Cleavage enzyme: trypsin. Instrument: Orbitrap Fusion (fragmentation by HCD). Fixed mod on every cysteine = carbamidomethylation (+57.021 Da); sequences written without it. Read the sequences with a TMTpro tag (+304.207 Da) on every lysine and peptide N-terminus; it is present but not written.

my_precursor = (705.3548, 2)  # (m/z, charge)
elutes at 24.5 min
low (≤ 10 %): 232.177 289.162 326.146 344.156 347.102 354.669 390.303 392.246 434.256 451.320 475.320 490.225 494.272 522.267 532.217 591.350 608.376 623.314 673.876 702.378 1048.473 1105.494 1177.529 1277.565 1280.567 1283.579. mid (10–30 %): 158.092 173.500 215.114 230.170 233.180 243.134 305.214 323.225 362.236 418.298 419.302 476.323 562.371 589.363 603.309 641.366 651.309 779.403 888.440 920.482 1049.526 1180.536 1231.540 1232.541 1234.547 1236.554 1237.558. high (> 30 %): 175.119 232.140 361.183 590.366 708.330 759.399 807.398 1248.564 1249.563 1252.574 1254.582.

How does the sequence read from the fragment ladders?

The precursor ion (m/z 705.3548, charge 2+) has a neutral mass of 1408.695 Da.

The y-ion series, read from the C-terminus, with a start of 19.018 (water plus a proton):
y1 175.119: +156.101 = R
y2 232.140: +57.021 = G
y3 361.183: +129.043 = E
y4 490.225: +129.042 = E
y5 603.309: +113.084 = L/I
y6 702.378: +99.069 = V
y7 759.399: +57.021 = G
y8 888.440: +129.041 = E
y9 1048.473: +160.033 = C(+57.02)
From the last y ion to the intact peptide (MH+): 361.23 = G with the terminal +304.21

b-ion series, N-terminus onward, starting at 1.007 (a proton):
b1 362.236: +361.229 = G with the terminal +304.21
b2 522.267: +160.031 = C(+57.02)
b3 651.309: +129.042 = E
b4 708.330: +57.021 = G
b5 807.398: +99.068 = V
b6 920.482: +113.084 = L/I
b7 1049.526: +129.044 = E
Last b ion to whole peptide (MH+, less water): 342.17 = tentatively R + W, order unknown

Peptide matched to the spectrum: GCEGVLEEGR, computed mass 1408.694 Da. The ladders do not distinguish L from I.

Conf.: secure
Peak annotations:
- y1, 175.119
- y2, 232.140
- y3, 361.183
- y4, 490.225
- y5, 603.309
- y6, 702.378
- y7, 759.399
- y8, 888.440
- y9, 1048.473
- b1, 362.236
- b2, 522.267
- b3, 651.309
- b4, 708.330
- b5, 807.398
- b6, 920.482
- b7, 1049.526
- y1-NH3, 158.092
- y2-NH3, 215.114
- y3-NH3, 344.156
- a2, 494.272
- a3, 623.314
- a5, 779.403
- int LE, 243.134
- int CEG, 347.102
- intact tag, 305.214